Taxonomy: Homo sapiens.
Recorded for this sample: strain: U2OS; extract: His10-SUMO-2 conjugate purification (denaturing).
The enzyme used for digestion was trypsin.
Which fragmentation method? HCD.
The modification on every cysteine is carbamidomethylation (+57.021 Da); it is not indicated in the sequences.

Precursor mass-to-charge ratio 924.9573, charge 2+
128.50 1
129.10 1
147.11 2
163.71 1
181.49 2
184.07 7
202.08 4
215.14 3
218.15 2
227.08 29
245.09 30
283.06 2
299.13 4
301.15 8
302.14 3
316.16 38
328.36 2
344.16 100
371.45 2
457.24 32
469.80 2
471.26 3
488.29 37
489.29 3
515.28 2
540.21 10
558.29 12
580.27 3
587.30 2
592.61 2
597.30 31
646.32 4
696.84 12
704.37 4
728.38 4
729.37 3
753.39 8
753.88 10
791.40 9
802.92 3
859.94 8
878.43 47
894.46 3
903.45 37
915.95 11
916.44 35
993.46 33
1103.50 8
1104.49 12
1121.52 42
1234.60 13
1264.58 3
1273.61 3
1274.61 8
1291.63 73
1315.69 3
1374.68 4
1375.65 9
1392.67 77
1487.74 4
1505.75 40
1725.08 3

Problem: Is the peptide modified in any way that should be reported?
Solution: Yes, it carries carbamylation on the N-terminus.

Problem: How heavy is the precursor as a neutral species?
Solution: It comes to 1847.900 Da, via (m/z − 1.00728) × 2.

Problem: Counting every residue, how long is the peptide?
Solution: Its length is 17 residues.

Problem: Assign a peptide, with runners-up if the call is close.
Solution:
- (+43.01)-SNVLTGLQDSSTDNRAK [confident, 99%]

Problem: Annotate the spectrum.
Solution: 147.11 y1, 218.15 y2, 488.29 y4, 704.37 y6, 791.40 y7, 878.43 y8, 993.46 y9, 1121.52 y10, 1234.60 y11, 1291.63 y12, 646.32 y12 2+, 1392.67 y13, 696.84 y13 2+, 1505.75 y14, 753.39 y14 2+, 802.92 y15 2+, 859.94 y16 2+, 245.09 b2, 344.16 b3, 457.24 b4, 558.29 b5, 129.10 y1-H2O, 471.26 y4-NH3, 1103.50 y10-H2O, 1104.49 y10-NH3, 1273.61 y12-H2O, 1375.65 y13-NH3, 1487.74 y14-H2O, 227.08 b2-H2O, 597.30 b6-H2O, 316.16 a3, 915.95 precursor-H2O 2+, 916.44 precursor-NH3 2+, 215.14 internal-LT

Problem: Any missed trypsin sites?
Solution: The missed-cleavage count is 1, with no cut after R15.

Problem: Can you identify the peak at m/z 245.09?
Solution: The peak at m/z 245.09 is assigned to b2, which represents the first 2 residues (SN), charge 1+.